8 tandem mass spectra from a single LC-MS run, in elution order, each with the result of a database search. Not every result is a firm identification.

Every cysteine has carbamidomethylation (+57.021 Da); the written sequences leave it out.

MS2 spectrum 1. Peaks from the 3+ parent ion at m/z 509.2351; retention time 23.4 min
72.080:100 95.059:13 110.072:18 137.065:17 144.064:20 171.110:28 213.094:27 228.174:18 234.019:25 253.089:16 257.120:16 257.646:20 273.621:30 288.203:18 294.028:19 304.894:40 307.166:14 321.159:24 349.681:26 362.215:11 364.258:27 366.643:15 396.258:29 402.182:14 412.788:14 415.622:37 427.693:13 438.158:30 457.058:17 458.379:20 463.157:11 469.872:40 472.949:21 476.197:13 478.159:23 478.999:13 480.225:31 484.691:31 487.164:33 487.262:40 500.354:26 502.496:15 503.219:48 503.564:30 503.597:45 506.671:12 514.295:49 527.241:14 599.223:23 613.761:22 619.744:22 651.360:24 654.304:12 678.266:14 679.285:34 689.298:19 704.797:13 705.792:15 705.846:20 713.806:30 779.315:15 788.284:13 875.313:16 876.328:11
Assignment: VAEVHGEDHPELR and a potassium ion in place of a proton (+37.956 Da), position not fixed by the fragments - very likely, 90%
Fragment assignments:
72.080 100 imm. V
95.059 13 n/a
110.072 18 imm. H
137.065 17 n/a
144.064 20 n/a
171.110 28 b2
213.094 27 n/a
228.174 18 n/a
234.019 25 n/a
253.089 16 n/a
257.120 16 n/a
257.646 20 n/a
273.621 30 n/a
288.203 18 y2
294.028 19 n/a
304.894 40 n/a
307.166 14 n/a
321.159 24 n/a
349.681 26 n/a
362.215 11 n/a
364.258 27 n/a
366.643 15 n/a
396.258 29 n/a
402.182 14 n/a
412.788 14 n/a
415.622 37 n/a
427.693 13 n/a
438.158 30 b8²⁺
457.058 17 n/a
458.379 20 n/a
463.157 11 n/a
469.872 40 n/a
472.949 21 n/a
476.197 13 n/a
478.159 23 n/a
478.999 13 n/a
480.225 31 n/a
484.691 31 n/a
487.164 33 n/a
487.262 40 n/a
500.354 26 n/a
502.496 15 n/a
503.219 48 precursor-H2O³⁺
503.564 30 precursor-NH3³⁺
503.597 45 n/a
506.671 12 n/a
514.295 49 y4
527.241 14 n/a
599.223 23 n/a
613.761 22 y10²⁺
619.744 22 b11²⁺
651.360 24 y5
654.304 12 n/a
678.266 14 n/a
679.285 34 n/a
689.298 19 n/a
704.797 13 y12-H2O²⁺
705.792 15 n/a
705.846 20 n/a
713.806 30 y12²⁺
779.315 15 n/a
788.284 13 n/a
875.313 16 b8
876.328 11 n/a

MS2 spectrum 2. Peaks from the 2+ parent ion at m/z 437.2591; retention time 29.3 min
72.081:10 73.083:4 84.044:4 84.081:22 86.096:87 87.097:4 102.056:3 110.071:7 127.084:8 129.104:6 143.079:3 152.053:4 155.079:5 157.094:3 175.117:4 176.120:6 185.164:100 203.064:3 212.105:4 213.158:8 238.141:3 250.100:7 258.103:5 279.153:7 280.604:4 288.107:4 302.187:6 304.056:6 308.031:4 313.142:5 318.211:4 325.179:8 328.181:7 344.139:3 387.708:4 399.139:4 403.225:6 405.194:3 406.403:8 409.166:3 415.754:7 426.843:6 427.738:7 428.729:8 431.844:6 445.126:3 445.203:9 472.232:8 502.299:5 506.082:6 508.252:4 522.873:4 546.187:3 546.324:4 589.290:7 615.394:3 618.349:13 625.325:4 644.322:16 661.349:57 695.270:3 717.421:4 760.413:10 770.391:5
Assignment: LVDDLK[Carbamyl]K - likely, 70% / LVDDLKK[Carbamyl] - long shot, 15% / something else - long shot, 15%
Fragment assignments (first sequence):
72.081 10 imm. V
73.083 4 n/a
84.044 4 n/a
84.081 22 imm. K-NH3
86.096 87 imm. L/I
87.097 4 n/a
102.056 3 n/a
110.071 7 n/a
127.084 8 n/a
129.104 6 n/a
143.079 3 n/a
152.053 4 n/a
155.079 5 n/a
157.094 3 n/a
175.117 4 n/a
176.120 6 n/a
185.164 100 a2
203.064 3 n/a
212.105 4 n/a
213.158 8 b2
238.141 3 n/a
250.100 7 n/a
258.103 5 n/a
279.153 7 n/a
280.604 4 n/a
288.107 4 n/a
302.187 6 n/a
304.056 6 n/a
308.031 4 n/a
313.142 5 n/a
318.211 4 y2
325.179 8 n/a
328.181 7 b3
344.139 3 DDL internal
387.708 4 n/a
399.139 4 n/a
403.225 6 n/a
405.194 3 n/a
406.403 8 n/a
409.166 3 n/a
415.754 7 n/a
426.843 6 n/a
427.738 7 n/a
428.729 8 n/a
431.844 6 n/a
445.126 3 n/a
445.203 9 n/a
472.232 8 n/a
502.299 5 n/a
506.082 6 n/a
508.252 4 n/a
522.873 4 n/a
546.187 3 n/a
546.324 4 y4
589.290 7 n/a
615.394 3 n/a
618.349 13 n/a
625.325 4 n/a
644.322 16 y5-NH3
661.349 57 y5
695.270 3 n/a
717.421 4 n/a
760.413 10 y6
770.391 5 n/a

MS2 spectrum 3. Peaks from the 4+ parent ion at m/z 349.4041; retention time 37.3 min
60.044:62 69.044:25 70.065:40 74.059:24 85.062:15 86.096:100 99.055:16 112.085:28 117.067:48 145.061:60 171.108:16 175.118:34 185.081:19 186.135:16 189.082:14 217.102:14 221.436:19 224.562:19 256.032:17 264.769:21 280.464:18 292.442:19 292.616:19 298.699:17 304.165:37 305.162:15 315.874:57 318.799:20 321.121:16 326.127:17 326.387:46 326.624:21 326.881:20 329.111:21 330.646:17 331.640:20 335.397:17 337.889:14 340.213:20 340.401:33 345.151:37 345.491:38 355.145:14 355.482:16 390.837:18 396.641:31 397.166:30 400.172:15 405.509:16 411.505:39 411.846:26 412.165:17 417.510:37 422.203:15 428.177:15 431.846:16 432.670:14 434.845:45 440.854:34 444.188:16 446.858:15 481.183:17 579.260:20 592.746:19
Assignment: not identified

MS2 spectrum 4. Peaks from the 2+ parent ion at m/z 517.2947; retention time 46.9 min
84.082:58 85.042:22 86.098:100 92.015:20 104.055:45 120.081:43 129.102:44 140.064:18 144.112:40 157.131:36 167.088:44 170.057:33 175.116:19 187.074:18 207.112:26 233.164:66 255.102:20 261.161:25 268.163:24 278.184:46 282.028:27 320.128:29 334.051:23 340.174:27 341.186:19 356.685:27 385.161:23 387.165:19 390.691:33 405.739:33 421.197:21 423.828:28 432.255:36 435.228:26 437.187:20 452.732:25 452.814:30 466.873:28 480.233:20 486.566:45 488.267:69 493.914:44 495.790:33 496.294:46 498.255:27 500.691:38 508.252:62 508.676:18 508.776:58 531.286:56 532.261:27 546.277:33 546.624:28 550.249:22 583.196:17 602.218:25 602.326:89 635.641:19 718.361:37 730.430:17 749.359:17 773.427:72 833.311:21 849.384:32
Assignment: LFK[Carbamyl]AGLGER - very likely, 90%
Fragment assignments:
84.082 58 n/a
85.042 22 n/a
86.098 100 imm. L/I
92.015 20 n/a
104.055 45 n/a
120.081 43 imm. F
129.102 44 n/a
140.064 18 n/a
144.112 40 n/a
157.131 36 n/a
167.088 44 n/a
170.057 33 n/a
175.116 19 y1
187.074 18 n/a
207.112 26 n/a
233.164 66 a2
255.102 20 n/a
261.161 25 b2
268.163 24 n/a
278.184 46 n/a
282.028 27 n/a
320.128 29 n/a
334.051 23 n/a
340.174 27 n/a
341.186 19 n/a
356.685 27 n/a
385.161 23 n/a
387.165 19 n/a
390.691 33 n/a
405.739 33 n/a
421.197 21 n/a
423.828 28 n/a
432.255 36 b3
435.228 26 n/a
437.187 20 n/a
452.732 25 n/a
452.814 30 n/a
466.873 28 n/a
480.233 20 n/a
486.566 45 n/a
488.267 69 n/a
493.914 44 n/a
495.790 33 n/a
496.294 46 n/a
498.255 27 n/a
500.691 38 n/a
508.252 62 n/a
508.676 18 n/a
508.776 58 precursor-NH3²⁺
531.286 56 y5
532.261 27 n/a
546.277 33 n/a
546.624 28 n/a
550.249 22 n/a
583.196 17 n/a
602.218 25 n/a
602.326 89 y6
635.641 19 n/a
718.361 37 n/a
730.430 17 b7
749.359 17 n/a
773.427 72 y7
833.311 21 n/a
849.384 32 n/a

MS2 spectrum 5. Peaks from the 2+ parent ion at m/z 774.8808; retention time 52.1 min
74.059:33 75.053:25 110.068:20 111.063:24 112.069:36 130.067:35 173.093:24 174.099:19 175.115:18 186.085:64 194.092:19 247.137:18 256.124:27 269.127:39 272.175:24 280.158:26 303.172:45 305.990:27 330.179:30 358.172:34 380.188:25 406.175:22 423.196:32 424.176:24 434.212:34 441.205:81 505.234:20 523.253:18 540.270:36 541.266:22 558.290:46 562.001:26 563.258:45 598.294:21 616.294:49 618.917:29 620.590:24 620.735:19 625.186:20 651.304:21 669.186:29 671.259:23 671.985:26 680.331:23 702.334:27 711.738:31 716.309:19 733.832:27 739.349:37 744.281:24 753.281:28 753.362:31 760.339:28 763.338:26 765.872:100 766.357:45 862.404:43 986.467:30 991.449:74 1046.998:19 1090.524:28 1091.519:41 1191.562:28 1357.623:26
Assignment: ATGQTVEDALEMQR - very likely, 90%
Fragment assignments:
74.059 33 imm. T
75.053 25 n/a
110.068 20 n/a
111.063 24 n/a
112.069 36 n/a
130.067 35 n/a
173.093 24 b2
174.099 19 n/a
175.115 18 n/a
186.085 64 n/a
194.092 19 n/a
247.137 18 n/a
256.124 27 n/a
269.127 39 n/a
272.175 24 n/a
280.158 26 n/a
303.172 45 y2
305.990 27 n/a
330.179 30 a4
358.172 34 b4
380.188 25 n/a
406.175 22 n/a
423.196 32 y7-NH3²⁺
424.176 24 n/a
434.212 34 y3
441.205 81 b5-H2O
505.234 20 n/a
523.253 18 n/a
540.270 36 b6-H2O
541.266 22 b6-NH3
558.290 46 b6
562.001 26 n/a
563.258 45 y4
598.294 21 n/a
616.294 49 n/a
618.917 29 n/a
620.590 24 n/a
620.735 19 n/a
625.186 20 n/a
651.304 21 y11-H2O²⁺
669.186 29 n/a
671.259 23 n/a
671.985 26 n/a
680.331 23 n/a
702.334 27 n/a
711.738 31 n/a
716.309 19 n/a
733.832 27 n/a
739.349 37 y13²⁺
744.281 24 n/a
753.281 28 n/a
753.362 31 n/a
760.339 28 n/a
763.338 26 n/a
765.872 100 precursor-H2O²⁺
766.357 45 precursor-NH3²⁺
862.404 43 y7
986.467 30 b10
991.449 74 y8
1046.998 19 n/a
1090.524 28 y9
1091.519 41 n/a
1191.562 28 y10
1357.623 26 n/a

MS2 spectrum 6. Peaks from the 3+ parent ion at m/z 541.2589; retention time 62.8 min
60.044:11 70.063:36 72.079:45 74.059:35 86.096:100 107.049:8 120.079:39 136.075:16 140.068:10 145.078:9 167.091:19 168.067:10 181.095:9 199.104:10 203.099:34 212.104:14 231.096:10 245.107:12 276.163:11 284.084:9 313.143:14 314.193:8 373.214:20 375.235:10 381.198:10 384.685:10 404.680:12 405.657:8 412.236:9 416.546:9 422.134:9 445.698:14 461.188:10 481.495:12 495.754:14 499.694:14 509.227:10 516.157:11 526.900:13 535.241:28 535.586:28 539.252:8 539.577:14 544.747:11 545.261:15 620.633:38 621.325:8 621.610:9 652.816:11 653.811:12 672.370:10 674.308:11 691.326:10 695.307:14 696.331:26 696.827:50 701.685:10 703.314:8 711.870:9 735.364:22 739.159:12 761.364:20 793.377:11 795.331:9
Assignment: unidentified

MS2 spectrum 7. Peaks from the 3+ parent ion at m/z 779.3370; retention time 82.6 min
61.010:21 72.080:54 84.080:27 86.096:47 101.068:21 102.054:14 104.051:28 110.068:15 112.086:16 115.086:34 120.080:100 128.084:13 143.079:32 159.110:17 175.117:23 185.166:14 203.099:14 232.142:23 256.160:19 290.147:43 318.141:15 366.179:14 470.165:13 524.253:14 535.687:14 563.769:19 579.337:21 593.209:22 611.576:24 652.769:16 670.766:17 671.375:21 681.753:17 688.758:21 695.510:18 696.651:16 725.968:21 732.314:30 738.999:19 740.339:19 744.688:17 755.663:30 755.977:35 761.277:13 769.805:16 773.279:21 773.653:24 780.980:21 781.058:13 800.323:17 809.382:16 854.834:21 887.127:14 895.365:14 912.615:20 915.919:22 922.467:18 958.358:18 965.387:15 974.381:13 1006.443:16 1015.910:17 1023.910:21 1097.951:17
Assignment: AAFVDYDYSDTQIAETFEGR, carrying a potassium ion in place of a proton (+37.956 Da) at an undetermined site - long shot, 25% / something else - likely, 75%
Fragment assignments:
61.010 21 n/a
72.080 54 imm. V
84.080 27 n/a
86.096 47 imm. L/I
101.068 21 n/a
102.054 14 imm. E
104.051 28 n/a
110.068 15 n/a
112.086 16 imm. R-NH3
115.086 34 a2
120.080 100 imm. F
128.084 13 n/a
143.079 32 b2
159.110 17 n/a
175.117 23 y1
185.166 14 n/a
203.099 14 n/a
232.142 23 y2
256.160 19 n/a
290.147 43 b3
318.141 15 n/a
366.179 14 n/a
470.165 13 n/a
524.253 14 n/a
535.687 14 n/a
563.769 19 n/a
579.337 21 n/a
593.209 22 n/a
611.576 24 n/a
652.769 16 y11²⁺
670.766 17 n/a
671.375 21 n/a
681.753 17 n/a
688.758 21 n/a
695.510 18 n/a
696.651 16 n/a
725.968 21 n/a
732.314 30 n/a
738.999 19 n/a
740.339 19 n/a
744.688 17 n/a
755.663 30 n/a
755.977 35 n/a
761.277 13 n/a
769.805 16 n/a
773.279 21 n/a
773.653 24 precursor-NH3³⁺
780.980 21 n/a
781.058 13 n/a
800.323 17 n/a
809.382 16 y7
854.834 21 n/a
887.127 14 n/a
895.365 14 n/a
912.615 20 n/a
915.919 22 n/a
922.467 18 y8
958.358 18 n/a
965.387 15 y16-H2O²⁺
974.381 13 y16²⁺
1006.443 16 n/a
1015.910 17 n/a
1023.910 21 y17²⁺
1097.951 17 n/a

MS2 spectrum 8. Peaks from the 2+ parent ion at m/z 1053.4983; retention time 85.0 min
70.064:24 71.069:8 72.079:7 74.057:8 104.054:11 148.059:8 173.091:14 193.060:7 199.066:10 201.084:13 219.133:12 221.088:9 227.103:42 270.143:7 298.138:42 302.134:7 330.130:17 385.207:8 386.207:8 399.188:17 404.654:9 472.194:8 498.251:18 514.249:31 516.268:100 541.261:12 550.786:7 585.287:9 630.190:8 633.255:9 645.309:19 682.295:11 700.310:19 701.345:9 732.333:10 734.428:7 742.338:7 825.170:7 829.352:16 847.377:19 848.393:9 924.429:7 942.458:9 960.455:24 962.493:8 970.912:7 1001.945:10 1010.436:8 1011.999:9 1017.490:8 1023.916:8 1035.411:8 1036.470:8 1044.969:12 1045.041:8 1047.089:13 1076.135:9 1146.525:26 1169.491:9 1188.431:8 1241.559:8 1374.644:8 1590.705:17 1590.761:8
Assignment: EAELAADFLGEGK[Carbamyl]SEPEATV - very likely, 90%
Fragment assignments:
70.064 24 imm. P
71.069 8 n/a
72.079 7 imm. V
74.057 8 n/a
104.054 11 n/a
148.059 8 n/a
173.091 14 a2
193.060 7 n/a
199.066 10 n/a
201.084 13 b2
219.133 12 y2
221.088 9 n/a
227.103 42 EP internal
270.143 7 n/a
298.138 42 PEA internal
302.134 7 a3
330.130 17 b3
385.207 8 AELA internal
386.207 8 n/a
399.188 17 PEAT internal
404.654 9 n/a
472.194 8 n/a
498.251 18 y5-H2O
514.249 31 b5
516.268 100 y5
541.261 12 n/a
550.786 7 n/a
585.287 9 b6
630.190 8 n/a
633.255 9 n/a
645.309 19 y6
682.295 11 b7-H2O
700.310 19 b7
701.345 9 n/a
732.333 10 y7
734.428 7 n/a
742.338 7 n/a
825.170 7 n/a
829.352 16 b8-H2O
847.377 19 b8
848.393 9 n/a
924.429 7 n/a
942.458 9 b9-H2O
960.455 24 b9
962.493 8 n/a
970.912 7 n/a
1001.945 10 n/a
1010.436 8 n/a
1011.999 9 n/a
1017.490 8 b10
1023.916 8 n/a
1035.411 8 n/a
1036.470 8 n/a
1044.969 12 precursor-NH3²⁺
1045.041 8 n/a
1047.089 13 n/a
1076.135 9 n/a
1146.525 26 b11
1169.491 9 n/a
1188.431 8 n/a
1241.559 8 n/a
1374.644 8 b13
1590.705 17 b15
1590.761 8 n/a

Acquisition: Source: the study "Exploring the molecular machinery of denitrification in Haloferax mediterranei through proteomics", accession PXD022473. The sample was prepared from Haloferax mediterranei ATCC 33500. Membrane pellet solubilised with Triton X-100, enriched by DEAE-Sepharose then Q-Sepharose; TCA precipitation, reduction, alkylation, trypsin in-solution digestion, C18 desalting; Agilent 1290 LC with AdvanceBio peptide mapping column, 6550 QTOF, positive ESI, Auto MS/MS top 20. Conditions of this sample: strain: R-4 (ATCC 33500); material: membrane fraction (detergent micelles); genotype: wild type; treatment: anaerobic with 50 mM nitrate (denitrifying); time: 6 days anaerobic incubation; medium: 20% salt water with 0.5% yeast extract; extract: Triton X-100 solubilised membrane proteins; method: reversed-phase peptide LC, positive ESI QTOF, Auto MS/MS. Proteolytic enzyme: trypsin. These are CID spectra.